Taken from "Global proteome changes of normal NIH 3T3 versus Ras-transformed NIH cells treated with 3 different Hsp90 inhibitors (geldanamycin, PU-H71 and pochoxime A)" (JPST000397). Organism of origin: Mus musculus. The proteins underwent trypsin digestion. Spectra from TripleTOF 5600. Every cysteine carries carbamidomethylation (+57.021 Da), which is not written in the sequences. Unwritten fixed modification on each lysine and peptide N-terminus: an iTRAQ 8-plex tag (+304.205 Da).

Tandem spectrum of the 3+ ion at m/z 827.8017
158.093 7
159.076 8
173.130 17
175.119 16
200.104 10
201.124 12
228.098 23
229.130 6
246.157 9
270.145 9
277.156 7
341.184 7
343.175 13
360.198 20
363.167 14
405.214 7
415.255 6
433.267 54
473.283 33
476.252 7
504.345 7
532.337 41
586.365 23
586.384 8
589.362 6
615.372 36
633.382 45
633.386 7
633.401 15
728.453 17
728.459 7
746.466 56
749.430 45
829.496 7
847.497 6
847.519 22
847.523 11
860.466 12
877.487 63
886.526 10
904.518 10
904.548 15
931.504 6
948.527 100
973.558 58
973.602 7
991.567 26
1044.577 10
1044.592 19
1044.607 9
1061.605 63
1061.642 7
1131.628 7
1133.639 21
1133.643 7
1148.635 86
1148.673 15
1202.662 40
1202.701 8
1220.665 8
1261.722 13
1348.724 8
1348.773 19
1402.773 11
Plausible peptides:
- QVTITGSAASISLAQYLINAR, secure
Formula: C102[13C]7H185N30[15N]O34
Mass error: -2.9 ppm
Intensity explained: 81%
Bond coverage: 19 of 20
Protein match: Poly(rC)-binding protein 1 (Pcbp1, P60335)
Protein positions: 326-346
Organism: Mus musculus
Residues the ladder does not order: none
Annotated peaks:
m/z 175.119: y1 +R
m/z 246.157: y2 +A
m/z 360.198: y3 +N
m/z 473.283: y4 +I
m/z 586.365: y5 +L
m/z 749.430: y6 +Y
m/z 877.487: y7 +Q
m/z 948.527: y8 +A
m/z 1061.605: y9 +L
m/z 1148.635: y10 +S
m/z 1261.722: y11 +I
m/z 1348.773: y12 +S
m/z 433.267: b1 +Q
m/z 532.337: b2 +V
m/z 633.386: b3 +T
m/z 746.466: b4 +I
m/z 847.519: b5 +T
m/z 904.548: b6 +G
m/z 991.567: b7 +S
m/z 1133.643: b9 +AA
m/z 1220.665: b10 +S
m/z 158.093: y1-NH3
m/z 229.130: y2-NH3
m/z 343.175: y3-NH3
m/z 860.466: y7-NH3
m/z 931.504: y8-NH3
m/z 1044.577: y9-NH3
m/z 1131.628: y10-NH3
m/z 615.372: b3-H2O
m/z 728.459: b4-H2O
m/z 829.496: b5-H2O
m/z 886.526: b6-H2O
m/z 973.558: b7-H2O
m/z 1044.592: b8-H2O
m/z 1202.662: b10-H2O
m/z 1402.773: b12-H2O
m/z 504.345: a2
m/z 159.076: int. TG
m/z 200.104: int. AQ
m/z 201.124: int. VT
m/z 277.156: int. YL
m/z 363.167: int. AQY
m/z 405.214: int. QYL
m/z 415.255: int. VTIT
m/z 476.252: int. LAQY